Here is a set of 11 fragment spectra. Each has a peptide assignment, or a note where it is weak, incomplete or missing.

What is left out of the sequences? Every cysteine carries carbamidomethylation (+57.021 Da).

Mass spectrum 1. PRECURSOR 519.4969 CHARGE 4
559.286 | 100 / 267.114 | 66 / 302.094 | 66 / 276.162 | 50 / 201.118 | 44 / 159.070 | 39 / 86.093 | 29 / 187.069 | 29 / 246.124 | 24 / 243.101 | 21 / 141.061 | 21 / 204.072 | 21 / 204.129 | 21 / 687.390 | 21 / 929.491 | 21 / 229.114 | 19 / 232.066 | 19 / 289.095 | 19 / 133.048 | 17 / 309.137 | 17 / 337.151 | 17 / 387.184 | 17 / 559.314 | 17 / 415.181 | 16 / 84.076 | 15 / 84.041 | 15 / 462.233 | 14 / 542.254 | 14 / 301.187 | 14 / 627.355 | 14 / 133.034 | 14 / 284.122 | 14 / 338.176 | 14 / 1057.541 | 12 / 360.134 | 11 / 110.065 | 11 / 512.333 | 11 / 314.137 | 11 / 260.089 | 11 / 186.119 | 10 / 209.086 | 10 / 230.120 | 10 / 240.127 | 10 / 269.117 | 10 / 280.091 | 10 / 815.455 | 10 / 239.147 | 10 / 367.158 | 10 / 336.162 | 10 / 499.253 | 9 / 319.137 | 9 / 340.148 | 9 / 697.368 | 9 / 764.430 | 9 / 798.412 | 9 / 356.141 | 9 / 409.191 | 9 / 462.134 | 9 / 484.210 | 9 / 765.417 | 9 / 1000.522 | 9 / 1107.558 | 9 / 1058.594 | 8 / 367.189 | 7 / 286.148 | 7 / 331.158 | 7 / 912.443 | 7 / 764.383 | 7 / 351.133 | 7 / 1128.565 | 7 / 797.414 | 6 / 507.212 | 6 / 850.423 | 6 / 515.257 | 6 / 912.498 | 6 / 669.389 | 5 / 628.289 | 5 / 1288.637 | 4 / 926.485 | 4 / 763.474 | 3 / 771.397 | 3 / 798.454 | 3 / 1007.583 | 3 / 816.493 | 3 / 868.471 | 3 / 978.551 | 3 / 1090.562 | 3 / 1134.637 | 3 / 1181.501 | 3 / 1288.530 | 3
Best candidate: DADIVCICAGANQKPGETR [confident]
Cleavages seen: 11 of 18; Precursor neutral mass: 2073.958 Da; Residues whose order the peaks leave open: D1-A2, V5-C8, N12-Q13, G16-E17, T18-R19
Peak annotations: 187.069 b2, 276.162 y2, 289.095 int CAG, 302.094 b3, 360.134 int CAGA, 415.181 b4, 462.233 y4, 542.254 y5-17, 559.286 y5, 687.390 y6, 797.414 y7-18, 798.412 y7-17, 912.443 y8-17, 929.491 y8, 1000.522 y9, 1057.541 y10, 1128.565 y11

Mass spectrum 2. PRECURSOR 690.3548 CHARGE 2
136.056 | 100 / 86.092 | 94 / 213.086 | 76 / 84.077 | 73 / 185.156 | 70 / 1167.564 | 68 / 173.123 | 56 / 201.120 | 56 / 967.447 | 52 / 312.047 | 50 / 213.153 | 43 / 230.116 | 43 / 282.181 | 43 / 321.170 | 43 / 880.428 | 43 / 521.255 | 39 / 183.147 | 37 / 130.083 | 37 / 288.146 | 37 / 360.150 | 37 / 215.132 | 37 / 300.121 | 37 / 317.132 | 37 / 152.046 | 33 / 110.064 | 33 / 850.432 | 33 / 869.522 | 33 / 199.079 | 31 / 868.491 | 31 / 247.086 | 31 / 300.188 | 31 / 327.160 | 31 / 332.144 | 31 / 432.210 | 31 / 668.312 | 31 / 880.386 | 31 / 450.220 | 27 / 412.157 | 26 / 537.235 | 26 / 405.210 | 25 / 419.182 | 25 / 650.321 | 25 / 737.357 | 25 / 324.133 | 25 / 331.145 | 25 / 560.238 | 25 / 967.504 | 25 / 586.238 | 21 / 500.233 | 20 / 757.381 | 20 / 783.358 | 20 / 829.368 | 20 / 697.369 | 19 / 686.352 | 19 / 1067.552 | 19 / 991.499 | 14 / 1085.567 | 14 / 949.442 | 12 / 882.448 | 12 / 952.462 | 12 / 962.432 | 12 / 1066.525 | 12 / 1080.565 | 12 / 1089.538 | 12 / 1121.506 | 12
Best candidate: VISISPDFAESSK [confident]
Cleavages seen: 7 of 12; Precursor neutral mass: 1378.695 Da; Residues whose order the peaks leave open: V1-I2, S5-P6, E10-K13
Peak annotations: 282.181 b3-18, 300.188 b3, 432.210 y4-18, 450.220 y4, 521.255 y5, 650.321 y6-18, 668.312 y6, 783.358 y7, 949.442 y9-18, 967.447 y9, 1167.564 y11

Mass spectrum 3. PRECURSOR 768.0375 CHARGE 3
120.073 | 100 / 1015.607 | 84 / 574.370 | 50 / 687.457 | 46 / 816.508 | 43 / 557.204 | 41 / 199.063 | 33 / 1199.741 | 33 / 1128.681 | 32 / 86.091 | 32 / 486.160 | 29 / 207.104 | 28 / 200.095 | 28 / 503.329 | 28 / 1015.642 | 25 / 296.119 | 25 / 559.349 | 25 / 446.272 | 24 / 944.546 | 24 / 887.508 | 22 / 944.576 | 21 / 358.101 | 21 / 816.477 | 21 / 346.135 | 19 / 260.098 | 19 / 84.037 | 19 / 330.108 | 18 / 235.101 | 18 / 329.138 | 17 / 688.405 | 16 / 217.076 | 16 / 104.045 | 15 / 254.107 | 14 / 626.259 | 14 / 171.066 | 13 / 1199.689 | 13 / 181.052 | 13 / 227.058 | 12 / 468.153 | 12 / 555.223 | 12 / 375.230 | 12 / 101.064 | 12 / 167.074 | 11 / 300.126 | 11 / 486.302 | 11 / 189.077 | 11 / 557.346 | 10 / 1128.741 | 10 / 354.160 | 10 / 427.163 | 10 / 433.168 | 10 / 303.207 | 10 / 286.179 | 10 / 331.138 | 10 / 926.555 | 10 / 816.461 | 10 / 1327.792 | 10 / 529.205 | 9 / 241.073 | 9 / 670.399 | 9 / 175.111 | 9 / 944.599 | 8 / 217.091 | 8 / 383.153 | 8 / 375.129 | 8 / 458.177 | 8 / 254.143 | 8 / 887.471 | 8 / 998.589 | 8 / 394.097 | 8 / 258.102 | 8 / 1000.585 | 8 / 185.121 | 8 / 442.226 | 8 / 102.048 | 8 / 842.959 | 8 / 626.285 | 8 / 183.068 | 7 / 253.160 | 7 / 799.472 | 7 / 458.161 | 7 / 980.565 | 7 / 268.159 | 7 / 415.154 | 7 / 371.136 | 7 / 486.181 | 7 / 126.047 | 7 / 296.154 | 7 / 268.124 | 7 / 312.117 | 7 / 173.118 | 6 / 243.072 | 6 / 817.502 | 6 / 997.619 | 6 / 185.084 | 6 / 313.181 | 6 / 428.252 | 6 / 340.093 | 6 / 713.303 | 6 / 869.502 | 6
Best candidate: ESFS[Phospho]PSEMQAIAQELASLRK [leaning]; else ES[Phospho]FSPSEMQAIAQELASLRK [doubtful]; else ESFSPS[Phospho]EMQAIAQELASLRK [doubtful]
Localization is not certain.
Precursor neutral mass: 2301.091 Da
Peak annotations (top candidate): 346.135 b3-18, 433.168 b4-98, 486.302 y4-17, 503.329 y4, 557.346 y5-17, 574.370 y5, 687.457 y6, 799.472 y7-17, 816.508 y7, 926.555 y8-18, 944.546 y8, 998.589 y9-17, 1015.607 y9, 1128.681 y10, 1199.689 y11, 1327.792 y12

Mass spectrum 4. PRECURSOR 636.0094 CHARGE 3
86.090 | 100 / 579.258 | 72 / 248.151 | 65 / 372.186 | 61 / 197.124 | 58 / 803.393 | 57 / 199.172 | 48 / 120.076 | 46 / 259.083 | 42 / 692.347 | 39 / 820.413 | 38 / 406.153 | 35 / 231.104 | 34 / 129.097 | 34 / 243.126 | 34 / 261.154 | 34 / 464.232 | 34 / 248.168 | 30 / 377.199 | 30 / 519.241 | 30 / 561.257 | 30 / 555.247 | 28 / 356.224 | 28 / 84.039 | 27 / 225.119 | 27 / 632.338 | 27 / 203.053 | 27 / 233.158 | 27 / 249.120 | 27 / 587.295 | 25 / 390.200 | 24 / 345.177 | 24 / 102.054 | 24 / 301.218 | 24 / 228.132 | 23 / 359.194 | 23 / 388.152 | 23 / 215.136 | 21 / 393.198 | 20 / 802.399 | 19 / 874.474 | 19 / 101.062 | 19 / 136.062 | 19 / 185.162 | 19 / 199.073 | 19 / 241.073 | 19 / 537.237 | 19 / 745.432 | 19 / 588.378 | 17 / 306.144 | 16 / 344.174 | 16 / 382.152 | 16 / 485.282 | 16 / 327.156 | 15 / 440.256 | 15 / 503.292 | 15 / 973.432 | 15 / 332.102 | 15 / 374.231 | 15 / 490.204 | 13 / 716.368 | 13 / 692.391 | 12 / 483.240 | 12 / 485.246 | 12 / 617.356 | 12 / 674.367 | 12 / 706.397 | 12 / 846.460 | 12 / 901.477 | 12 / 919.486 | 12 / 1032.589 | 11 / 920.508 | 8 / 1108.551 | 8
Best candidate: LLEEFLELVQIDSETK [confident]
Cleavages seen: 10 of 15; Precursor neutral mass: 1905.006 Da; Residues whose order the peaks leave open: L1-E3, E4-F5, E14-K16
Peak annotations: 102.054 Imm-E, 356.224 b3, 359.194 y3-18, 377.199 y3, 464.232 y4, 503.292 int FLEL, 561.257 y5-18, 579.258 y5, 632.338 b5, 692.347 y6, 745.432 b6, 802.399 y7-18, 803.393 y7-17, 820.413 y7, 846.460 a7, 874.474 b7, 901.477 y8-18, 919.486 y8

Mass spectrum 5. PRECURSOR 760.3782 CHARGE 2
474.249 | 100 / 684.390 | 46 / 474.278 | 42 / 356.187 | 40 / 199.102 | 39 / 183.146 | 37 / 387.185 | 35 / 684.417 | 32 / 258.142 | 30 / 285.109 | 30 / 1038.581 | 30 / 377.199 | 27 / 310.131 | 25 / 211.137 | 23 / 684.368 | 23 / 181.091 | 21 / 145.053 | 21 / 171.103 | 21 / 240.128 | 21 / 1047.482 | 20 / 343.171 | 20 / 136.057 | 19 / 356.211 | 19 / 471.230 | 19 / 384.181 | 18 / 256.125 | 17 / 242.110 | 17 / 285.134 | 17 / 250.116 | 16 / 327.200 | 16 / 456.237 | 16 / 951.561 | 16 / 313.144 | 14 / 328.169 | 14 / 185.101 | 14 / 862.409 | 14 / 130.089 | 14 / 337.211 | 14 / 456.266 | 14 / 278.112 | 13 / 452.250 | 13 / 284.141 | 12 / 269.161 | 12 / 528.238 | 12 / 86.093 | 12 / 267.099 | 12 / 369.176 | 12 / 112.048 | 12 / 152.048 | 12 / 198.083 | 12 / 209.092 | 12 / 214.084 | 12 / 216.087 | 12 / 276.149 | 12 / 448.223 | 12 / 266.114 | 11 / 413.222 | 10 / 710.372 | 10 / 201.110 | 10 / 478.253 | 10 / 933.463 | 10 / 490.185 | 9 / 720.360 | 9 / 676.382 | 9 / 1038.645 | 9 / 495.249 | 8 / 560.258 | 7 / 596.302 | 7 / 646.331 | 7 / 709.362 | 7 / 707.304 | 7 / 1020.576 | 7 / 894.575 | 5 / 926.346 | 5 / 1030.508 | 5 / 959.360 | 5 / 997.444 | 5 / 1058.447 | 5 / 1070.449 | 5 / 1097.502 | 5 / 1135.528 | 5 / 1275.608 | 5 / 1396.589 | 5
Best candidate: SGAS[Phospho]VSGPIPLPTEK [tentative]; else S[Phospho]GASVSGPIPLPTEK [doubtful]
Localization is not certain.
Precursor neutral mass: 1518.742 Da
Peak annotations (top candidate): 130.089 y1-17, 258.142 y2-18, 377.199 y3, 384.181 b5-98, 456.237 y4-18, 474.249 y4, 528.238 b7-98, 684.390 y6, 951.561 y9, 1020.576 y10-18, 1038.581 y10

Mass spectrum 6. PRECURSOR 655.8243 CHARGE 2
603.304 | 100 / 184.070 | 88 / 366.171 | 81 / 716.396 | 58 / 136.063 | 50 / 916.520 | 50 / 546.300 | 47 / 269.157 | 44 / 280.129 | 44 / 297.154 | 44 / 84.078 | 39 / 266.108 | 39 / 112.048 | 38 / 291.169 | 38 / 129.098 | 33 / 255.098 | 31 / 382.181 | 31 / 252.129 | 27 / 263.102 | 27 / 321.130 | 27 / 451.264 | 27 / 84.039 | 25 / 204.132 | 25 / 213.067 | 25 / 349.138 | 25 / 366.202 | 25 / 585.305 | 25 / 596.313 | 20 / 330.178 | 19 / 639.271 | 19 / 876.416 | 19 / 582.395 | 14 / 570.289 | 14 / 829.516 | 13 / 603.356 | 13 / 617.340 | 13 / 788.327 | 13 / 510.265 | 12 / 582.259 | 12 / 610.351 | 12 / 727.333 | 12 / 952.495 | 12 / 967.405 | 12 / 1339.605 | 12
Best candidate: S[Phospho]NISLIGPTGSGK [confident]
Cleavages seen: 5 of 12; Precursor neutral mass: 1309.634 Da; Residues whose order the peaks leave open: S1-I3, S4-L5, G7-G10, G12-K13
Peak annotations: 184.070 b2-98, 204.132 y2, 291.169 y3, 297.154 b3-98, 330.178 y4-18, 585.305 y7-18, 603.304 y7, 610.351 b6-98, 716.396 y8, 916.520 y10

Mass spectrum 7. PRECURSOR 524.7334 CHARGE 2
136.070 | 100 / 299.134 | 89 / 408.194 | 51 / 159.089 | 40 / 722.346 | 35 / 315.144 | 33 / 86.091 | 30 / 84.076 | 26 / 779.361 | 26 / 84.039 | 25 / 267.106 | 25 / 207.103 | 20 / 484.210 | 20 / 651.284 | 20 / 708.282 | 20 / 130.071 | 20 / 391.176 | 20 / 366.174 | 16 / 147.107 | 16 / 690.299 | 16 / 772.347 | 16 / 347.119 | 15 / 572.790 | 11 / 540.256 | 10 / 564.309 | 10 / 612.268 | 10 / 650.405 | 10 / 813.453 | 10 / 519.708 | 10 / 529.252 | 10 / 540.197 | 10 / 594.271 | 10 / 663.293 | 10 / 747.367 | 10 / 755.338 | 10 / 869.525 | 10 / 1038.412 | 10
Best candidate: YYAGWCTK [fairly confident]
Cleavages seen: 3 of 7; Precursor neutral mass: 1047.452 Da; Residues whose order the peaks leave open: Y1-A3, C6-K8
Peak annotations: 159.089 Imm-W, 299.134 a2, 315.144 int AGW, 408.194 y3, 594.271 y4, 651.284 y5

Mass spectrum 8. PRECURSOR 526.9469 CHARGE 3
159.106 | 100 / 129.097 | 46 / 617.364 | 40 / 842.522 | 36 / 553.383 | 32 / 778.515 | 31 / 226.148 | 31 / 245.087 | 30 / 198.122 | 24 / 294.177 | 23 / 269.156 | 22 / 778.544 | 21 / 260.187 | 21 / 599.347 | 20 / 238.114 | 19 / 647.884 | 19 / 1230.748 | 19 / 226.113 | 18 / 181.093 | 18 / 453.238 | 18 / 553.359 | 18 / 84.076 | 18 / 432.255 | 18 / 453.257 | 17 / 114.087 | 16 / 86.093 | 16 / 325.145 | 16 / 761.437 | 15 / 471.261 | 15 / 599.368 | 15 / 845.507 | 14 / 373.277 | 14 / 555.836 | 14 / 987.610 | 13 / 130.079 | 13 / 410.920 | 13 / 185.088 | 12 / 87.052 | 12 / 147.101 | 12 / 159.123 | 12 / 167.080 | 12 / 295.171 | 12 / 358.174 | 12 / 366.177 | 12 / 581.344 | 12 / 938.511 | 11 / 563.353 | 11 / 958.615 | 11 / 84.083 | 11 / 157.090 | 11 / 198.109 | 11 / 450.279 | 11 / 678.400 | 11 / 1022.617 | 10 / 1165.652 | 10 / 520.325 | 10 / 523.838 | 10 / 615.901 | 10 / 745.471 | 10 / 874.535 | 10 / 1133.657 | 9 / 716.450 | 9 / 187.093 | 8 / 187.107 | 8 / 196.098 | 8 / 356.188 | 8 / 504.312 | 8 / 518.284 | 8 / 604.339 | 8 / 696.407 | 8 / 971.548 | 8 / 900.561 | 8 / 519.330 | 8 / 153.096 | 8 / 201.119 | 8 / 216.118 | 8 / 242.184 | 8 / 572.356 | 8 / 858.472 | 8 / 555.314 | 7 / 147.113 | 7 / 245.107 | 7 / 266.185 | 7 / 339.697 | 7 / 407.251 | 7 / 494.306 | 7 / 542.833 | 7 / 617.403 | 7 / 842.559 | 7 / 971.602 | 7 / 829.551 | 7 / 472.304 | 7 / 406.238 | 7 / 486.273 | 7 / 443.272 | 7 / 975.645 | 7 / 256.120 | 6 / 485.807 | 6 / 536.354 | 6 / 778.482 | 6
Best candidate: SVPSAS[Phospho]KPKPM[Oxidation]ILK [leaning]; else SVPS[Phospho]ASKPKPM[Oxidation]ILK [doubtful]
Localization is not certain.
Precursor neutral mass: 1577.819 Da
Peak annotations (top candidate): 147.113 y1, 187.107 b2, 242.184 y2-18, 373.277 y3, 485.807 y8^2, 520.325 y4, 555.836 y10-98^2, 599.347 y11-98^2, 617.364 y5, 647.884 y12-98^2, 745.471 y6, 778.515 y7-64, 842.522 y7

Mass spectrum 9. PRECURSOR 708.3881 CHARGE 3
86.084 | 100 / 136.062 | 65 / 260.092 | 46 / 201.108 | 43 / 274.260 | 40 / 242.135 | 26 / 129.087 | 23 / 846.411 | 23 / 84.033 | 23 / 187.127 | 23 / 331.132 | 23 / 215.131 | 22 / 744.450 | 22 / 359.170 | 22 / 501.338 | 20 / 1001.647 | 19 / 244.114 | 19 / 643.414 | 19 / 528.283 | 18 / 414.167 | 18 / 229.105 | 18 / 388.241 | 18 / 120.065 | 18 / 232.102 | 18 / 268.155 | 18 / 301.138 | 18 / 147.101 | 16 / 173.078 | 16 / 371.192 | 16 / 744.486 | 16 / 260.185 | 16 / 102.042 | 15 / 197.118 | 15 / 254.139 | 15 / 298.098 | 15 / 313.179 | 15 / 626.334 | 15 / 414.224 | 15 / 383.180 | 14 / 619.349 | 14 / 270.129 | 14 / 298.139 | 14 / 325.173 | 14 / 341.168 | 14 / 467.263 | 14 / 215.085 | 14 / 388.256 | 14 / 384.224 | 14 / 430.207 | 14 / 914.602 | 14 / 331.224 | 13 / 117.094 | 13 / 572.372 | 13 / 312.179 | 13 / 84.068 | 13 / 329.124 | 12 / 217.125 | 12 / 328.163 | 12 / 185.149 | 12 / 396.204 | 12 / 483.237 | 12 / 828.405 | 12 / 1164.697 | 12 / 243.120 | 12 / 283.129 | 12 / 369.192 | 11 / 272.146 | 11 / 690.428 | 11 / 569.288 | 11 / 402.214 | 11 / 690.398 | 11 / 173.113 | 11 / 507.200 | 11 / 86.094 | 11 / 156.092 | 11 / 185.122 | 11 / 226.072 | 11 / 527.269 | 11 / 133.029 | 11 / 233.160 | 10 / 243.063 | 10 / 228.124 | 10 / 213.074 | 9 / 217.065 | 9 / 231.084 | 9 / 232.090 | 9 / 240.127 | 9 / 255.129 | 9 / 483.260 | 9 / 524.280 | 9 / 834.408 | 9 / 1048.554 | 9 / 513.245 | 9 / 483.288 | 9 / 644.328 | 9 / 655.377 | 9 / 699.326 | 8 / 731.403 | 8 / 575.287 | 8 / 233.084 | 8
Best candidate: VCVATLSDIYSGITAAIGALK [fairly confident]
Cleavages seen: 9 of 20; Precursor neutral mass: 2122.142 Da; Residues whose order the peaks leave open: V1-V3, T5-L6, S7-D8, I9-I13, G18-K21
Peak annotations: 86.094 Imm-L/I, 341.168 b3-18, 359.170 b3, 388.256 y4, 402.214 a4, 430.207 b4, 501.338 y5, 513.245 b5-18, 572.372 y6, 626.334 b6-18, 643.414 y7, 644.328 b6, 731.403 y15-18^2, 744.450 y8, 828.405 b8-18, 846.411 b8

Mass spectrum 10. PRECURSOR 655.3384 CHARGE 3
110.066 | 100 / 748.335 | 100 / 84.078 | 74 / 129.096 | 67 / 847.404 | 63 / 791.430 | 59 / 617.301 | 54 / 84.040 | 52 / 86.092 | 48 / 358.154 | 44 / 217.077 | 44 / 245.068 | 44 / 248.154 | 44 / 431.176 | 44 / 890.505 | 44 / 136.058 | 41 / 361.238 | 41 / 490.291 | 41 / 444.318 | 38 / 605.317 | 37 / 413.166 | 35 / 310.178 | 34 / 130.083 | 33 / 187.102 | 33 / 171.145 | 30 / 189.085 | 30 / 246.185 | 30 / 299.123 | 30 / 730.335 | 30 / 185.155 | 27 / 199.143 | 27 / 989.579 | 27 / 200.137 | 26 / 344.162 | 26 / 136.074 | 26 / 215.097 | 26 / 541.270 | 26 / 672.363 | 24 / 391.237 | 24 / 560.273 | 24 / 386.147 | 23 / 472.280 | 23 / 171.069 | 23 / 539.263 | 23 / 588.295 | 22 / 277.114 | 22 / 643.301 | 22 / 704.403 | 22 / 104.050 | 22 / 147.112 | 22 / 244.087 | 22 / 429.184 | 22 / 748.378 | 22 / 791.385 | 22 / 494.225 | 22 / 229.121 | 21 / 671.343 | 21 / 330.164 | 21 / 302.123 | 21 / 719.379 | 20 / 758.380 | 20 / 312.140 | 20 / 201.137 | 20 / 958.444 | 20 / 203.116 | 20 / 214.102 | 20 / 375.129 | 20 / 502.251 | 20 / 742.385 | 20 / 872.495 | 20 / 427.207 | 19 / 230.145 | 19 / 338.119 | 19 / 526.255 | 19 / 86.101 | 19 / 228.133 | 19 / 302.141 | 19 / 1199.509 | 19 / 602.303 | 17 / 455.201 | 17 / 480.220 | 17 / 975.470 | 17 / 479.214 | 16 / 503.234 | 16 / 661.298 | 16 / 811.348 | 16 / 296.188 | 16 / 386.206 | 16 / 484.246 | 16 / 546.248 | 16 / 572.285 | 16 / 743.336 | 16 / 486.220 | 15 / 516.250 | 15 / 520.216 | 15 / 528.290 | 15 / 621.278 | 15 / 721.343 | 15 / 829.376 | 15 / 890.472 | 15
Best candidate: STGKQDMVQVVSVDELTK [confident]
Cleavages seen: 11 of 17; Precursor neutral mass: 1962.993 Da; Residues whose order the peaks leave open: S1-T2, G3-D6, S12-V13, L16-T17
Peak annotations: 104.050 Imm-M, 147.112 y1, 189.085 b2, 361.238 y3, 472.280 y4-18, 484.246 b5-18, 490.291 y4, 503.234 int KQDM, 588.295 y5-17, 605.317 y5, 617.301 b6, 671.343 b13-18^2, 730.335 b7-18, 748.335 b7, 791.430 y7, 829.376 b8-18, 847.404 b8, 872.495 y8-18, 890.472 y8, 958.444 b9-17, 975.470 b9

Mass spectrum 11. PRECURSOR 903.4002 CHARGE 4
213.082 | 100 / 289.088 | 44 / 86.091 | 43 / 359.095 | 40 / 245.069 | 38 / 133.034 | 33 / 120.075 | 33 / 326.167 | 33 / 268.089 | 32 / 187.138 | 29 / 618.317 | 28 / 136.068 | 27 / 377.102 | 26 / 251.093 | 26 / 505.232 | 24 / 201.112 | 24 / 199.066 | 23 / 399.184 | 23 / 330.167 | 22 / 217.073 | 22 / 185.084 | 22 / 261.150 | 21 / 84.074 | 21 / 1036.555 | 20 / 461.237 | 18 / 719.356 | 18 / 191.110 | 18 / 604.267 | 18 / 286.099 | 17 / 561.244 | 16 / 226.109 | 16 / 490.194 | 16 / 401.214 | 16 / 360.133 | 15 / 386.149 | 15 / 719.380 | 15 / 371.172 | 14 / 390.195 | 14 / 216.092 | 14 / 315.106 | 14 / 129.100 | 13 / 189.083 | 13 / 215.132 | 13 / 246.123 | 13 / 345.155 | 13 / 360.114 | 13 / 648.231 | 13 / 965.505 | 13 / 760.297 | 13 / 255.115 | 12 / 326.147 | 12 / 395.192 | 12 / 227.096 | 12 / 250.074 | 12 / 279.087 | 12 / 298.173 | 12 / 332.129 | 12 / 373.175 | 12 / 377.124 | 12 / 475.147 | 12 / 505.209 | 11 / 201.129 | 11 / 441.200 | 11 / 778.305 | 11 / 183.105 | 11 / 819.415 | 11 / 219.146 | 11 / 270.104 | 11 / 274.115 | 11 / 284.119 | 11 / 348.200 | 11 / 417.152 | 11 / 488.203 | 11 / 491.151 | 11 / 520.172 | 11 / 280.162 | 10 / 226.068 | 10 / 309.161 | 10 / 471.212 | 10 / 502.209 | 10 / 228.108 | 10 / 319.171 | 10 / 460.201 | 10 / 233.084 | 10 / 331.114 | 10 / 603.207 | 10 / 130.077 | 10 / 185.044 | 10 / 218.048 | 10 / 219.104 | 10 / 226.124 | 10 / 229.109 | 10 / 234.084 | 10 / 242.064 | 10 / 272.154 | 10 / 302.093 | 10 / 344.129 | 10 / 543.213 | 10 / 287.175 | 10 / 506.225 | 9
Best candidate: DTCIACGACGAAAPDIYDYDDEGIAFVTLDENK [tentative]
Precursor neutral mass: 3609.572 Da
Peak annotations: 359.095 b3-18, 373.175 y3-17, 377.124 b3, 390.195 y3, 401.214 y7-17^2, 488.203 y4-17, 490.194 b4, 505.232 y4, 543.213 b5-18, 561.244 b5, 618.317 y5, 719.356 y6, 760.297 b7-18, 778.305 b7, 965.505 y8, 1036.555 y9

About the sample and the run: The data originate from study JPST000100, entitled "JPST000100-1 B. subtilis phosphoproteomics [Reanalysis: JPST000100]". Species: Bacillus subtilis. Protease: trypsin. Spectra were acquired on TripleTOF 5600.